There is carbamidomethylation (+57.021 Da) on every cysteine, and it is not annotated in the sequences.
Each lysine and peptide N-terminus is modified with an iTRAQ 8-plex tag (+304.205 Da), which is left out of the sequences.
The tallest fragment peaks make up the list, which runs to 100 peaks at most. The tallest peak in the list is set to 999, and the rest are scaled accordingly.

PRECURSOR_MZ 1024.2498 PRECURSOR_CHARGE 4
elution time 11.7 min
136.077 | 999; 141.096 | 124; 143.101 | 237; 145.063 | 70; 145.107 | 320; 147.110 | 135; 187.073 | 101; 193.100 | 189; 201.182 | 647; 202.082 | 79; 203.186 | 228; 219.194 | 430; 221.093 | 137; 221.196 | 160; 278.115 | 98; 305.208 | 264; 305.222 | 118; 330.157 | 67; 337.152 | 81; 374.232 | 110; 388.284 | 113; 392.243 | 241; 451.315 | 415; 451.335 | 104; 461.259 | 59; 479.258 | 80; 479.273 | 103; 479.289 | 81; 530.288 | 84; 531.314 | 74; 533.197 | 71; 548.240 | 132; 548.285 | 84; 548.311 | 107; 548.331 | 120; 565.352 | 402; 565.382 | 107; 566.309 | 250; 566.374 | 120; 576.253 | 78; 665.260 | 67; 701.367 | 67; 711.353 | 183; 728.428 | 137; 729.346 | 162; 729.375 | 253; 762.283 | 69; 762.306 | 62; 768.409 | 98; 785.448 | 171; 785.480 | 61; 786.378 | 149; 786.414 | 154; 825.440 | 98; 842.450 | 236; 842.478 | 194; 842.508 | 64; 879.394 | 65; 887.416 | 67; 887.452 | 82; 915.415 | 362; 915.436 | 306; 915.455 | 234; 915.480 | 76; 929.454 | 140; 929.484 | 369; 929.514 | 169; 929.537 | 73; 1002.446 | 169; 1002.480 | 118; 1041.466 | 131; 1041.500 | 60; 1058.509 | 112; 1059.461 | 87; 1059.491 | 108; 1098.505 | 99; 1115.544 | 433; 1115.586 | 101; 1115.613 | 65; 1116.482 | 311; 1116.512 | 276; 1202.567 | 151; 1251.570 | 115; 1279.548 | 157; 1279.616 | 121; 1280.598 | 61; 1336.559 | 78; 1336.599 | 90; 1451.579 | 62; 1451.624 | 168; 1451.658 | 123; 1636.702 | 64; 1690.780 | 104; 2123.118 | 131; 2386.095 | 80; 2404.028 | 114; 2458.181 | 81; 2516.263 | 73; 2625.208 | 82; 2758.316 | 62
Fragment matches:
imm(Y)	136.077
int SG	145.063
int GE	187.073
int SGG	202.082
int YG	221.093
int YN	278.115
b1	392.243
y1	451.315
b2-H2O	461.259
b2	479.273
y2-NH3	548.331
y2	565.352
b3	566.309
b4-H2O	711.353
y3	728.428
b4	729.375
y4-NH3	768.409
y4	785.448
b5	786.378
y5-NH3	825.440
y5	842.478
b6	915.436
y6	929.514
b7	1002.480
b8-H2O	1041.466
y7-NH3	1041.500
b8	1059.491
b9-H2O	1098.505
y8	1115.544
b9	1116.512
b18 2+	1202.567
b11	1336.599
b12	1451.624
b14	1636.702
y15	1690.780
y16	2123.118
b18-H2O	2386.095
y19	2458.181
y22	2758.316
Match: SSSYGESGGYGDQGGYDKPSGGGGYGESGGYNK
Estimated confidence: 99%
Alternative assignments: none
Mods: only the fixed ones
Monoisotopic mass: 4092.8978 Da
Precursor error: +17.7 ppm
Bond coverage: 21 of 32
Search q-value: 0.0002
Source protein: Abscisic stress-ripening protein (Ahy_B09g099345, A0A444XUG3)
Observed mass: 4092.970 Da
Residues whose order the peaks leave open: Y10-G11, Q13-G14, G15-D17, P19-Y25, G26-E27

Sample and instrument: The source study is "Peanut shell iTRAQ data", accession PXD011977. Sample organism: Arachis hypogaea. The protease here was trypsin. Instrument | TripleTOF 5600.